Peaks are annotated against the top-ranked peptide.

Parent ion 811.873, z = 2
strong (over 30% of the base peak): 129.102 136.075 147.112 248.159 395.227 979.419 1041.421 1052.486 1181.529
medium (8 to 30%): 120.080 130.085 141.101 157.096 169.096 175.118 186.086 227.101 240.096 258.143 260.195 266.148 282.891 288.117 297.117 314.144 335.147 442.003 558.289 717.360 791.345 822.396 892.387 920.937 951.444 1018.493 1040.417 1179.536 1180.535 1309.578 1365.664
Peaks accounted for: {"147.112": "y1 +K", "248.159": "y2 +T", "395.227": "y3 +F", "558.289": "y4 +Y", "822.396": "y6 +TY", "951.444": "y7 +E", "1052.486": "y8 +T", "1181.529": "y9 +E", "1309.578": "y10 +Q", "186.086": "b2 +AN", "314.144": "b3 +Q", "129.102": "y1-H2O", "130.085": "y1-NH3", "297.117": "b3-NH3", "120.080": "imm. F", "136.075": "imm. Y"}
Best candidate: ANQQETETYYFTK (99%)
Mods: none; Formula: C72H103N17O26; Explained intensity: 52%; Bond coverage: 10 of 12; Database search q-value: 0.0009

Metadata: The sample was obtained from Sparus aurata. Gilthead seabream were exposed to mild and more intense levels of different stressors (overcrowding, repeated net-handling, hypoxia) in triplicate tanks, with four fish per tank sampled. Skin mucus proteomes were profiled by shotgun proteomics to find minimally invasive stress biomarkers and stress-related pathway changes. Experimental condition: material: skin mucus; treatment: hypoxia. Proteolytic enzyme: trypsin. Note that the instrument was Q Exactive.